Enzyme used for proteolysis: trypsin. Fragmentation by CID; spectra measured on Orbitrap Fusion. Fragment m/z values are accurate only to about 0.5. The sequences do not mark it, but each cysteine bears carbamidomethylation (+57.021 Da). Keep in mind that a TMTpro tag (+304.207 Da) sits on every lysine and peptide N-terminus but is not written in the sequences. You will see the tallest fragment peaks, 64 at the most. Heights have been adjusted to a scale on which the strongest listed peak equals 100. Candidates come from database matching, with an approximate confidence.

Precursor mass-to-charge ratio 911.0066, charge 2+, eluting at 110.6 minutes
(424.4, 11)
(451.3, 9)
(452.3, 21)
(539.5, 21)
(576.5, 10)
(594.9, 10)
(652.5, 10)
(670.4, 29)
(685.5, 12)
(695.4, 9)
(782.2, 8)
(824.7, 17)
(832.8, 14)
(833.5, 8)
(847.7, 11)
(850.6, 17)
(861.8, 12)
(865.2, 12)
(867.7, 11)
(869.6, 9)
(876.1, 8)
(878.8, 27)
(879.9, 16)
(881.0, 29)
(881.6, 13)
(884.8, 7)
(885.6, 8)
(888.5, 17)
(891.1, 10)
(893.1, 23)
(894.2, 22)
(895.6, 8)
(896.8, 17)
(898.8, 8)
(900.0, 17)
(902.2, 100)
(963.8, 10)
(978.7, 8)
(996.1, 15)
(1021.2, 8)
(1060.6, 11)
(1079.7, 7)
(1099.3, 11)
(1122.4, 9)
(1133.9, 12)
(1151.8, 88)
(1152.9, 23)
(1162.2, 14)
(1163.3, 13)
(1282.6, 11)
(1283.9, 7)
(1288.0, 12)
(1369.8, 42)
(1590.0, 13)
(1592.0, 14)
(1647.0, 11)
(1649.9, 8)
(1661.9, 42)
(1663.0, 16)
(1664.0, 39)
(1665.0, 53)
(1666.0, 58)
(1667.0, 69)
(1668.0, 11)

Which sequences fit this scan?
FSMPGFKGEGR
Certainty: 0.99

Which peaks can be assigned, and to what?
m/z 850.6: y5
m/z 1151.8: y8
m/z 576.5: y8 2+
m/z 1369.8: y10
m/z 685.5: y10 2+
m/z 452.3: b1
m/z 539.5: b2
m/z 670.4: b3
m/z 1590.0: b9
m/z 1647.0: b10
m/z 652.5: b3-H2O
m/z 424.4: a1
m/z 902.2: precursor-H2O 2+
m/z 1152.9: y8 isotope

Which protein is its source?
Neuroblast differentiation-associated protein AHNAK (AHNAK, Q09666), residues 1262 to 1272.

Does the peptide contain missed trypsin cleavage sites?
Cleavage did not occur after K7; the total is 1.